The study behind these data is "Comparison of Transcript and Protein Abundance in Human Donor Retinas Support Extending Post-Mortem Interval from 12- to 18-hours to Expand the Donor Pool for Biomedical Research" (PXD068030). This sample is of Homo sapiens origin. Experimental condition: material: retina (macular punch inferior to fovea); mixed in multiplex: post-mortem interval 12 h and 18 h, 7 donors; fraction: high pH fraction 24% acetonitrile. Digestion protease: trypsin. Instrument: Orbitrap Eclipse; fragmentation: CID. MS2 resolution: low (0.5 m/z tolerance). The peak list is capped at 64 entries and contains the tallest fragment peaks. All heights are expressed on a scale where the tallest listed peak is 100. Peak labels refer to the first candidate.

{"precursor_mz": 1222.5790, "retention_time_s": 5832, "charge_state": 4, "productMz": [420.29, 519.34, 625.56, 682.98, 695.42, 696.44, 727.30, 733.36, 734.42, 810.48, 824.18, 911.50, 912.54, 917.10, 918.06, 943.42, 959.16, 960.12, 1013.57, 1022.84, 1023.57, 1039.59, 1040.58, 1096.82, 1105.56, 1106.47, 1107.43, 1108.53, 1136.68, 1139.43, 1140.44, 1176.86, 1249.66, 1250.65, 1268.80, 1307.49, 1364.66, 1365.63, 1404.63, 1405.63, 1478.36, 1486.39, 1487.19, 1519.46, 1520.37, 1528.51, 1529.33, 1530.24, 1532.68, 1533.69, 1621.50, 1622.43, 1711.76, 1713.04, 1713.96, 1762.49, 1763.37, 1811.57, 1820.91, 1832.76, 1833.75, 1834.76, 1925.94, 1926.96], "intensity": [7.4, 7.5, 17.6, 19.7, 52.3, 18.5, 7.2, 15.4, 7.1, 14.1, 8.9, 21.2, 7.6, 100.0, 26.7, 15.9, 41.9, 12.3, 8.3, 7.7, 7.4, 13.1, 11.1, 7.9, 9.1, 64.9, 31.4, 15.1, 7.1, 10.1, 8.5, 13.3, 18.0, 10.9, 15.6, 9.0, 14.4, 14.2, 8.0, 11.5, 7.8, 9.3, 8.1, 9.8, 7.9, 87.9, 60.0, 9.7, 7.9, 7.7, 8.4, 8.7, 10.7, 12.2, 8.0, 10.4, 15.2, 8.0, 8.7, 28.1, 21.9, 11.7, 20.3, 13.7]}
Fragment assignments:
  695.42 y3 +PFK[TMTpro]
  810.48 y4 +D
  911.50 y5 +T
  1039.59 y6 +Q
  1249.66 y8 +PI
  625.56 y8^2+
  1364.66 y9 +D
  682.98 y9^2+
  959.16 y14^2+
  1096.82 y16^2+ +FQ
  1176.86 y17^2+ +C[Carbamidomethyl]
  1307.49 y19^2+ +NF
  1528.51 y23^2+
  1621.50 y24^2+ +W
  943.42 b5
  1106.47 b6 +Y
  1404.63 b9 +PNS
  1532.68 b10 +Q
  1832.76 b12 +NW
  917.10 b12^2+
  1268.80 b18^2+
  1486.39 b21^2+ +C[Carbamidomethyl]FQ
  1713.04 b25^2+
  1762.49 b26^2+ +V
  696.44 y3 M+1
  912.54 y5 M+1
  1107.43 b6 M+1
  1250.65 y8 M+1
  1365.63 y9 M+1
  1533.69 b10 M+1
  1833.75 b12 M+1
Proposed peptide: [TMTpro]-M[Oxidation]AYQEYPNSQNWPEDTNFC[Carbamidomethyl]FQPEQVVDPIQTDPFK[TMTpro], secure
Modifications: a TMTpro tag on the N-terminus, oxidation on M1, carbamidomethylation on C19 and a TMTpro tag on K35; Molecular formula: C207[13C]14H318N48[15N]4O69S2; Calculated mass: 4886.2766 Da; Precursor mass error: +2.1 ppm; Intensity explained: 65%; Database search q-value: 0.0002; From protein: Microtubule-associated protein 4 (MAP4, P27816); Protein positions: 108-142; Protein's organism: Homo sapiens; Precursor neutral mass: 4886.287 Da; Residues the ladder does not order: M1-E5, P7-S9, P13-T16, N17-F18, F20-Q21, P22-V25, P28-I29, P33-K35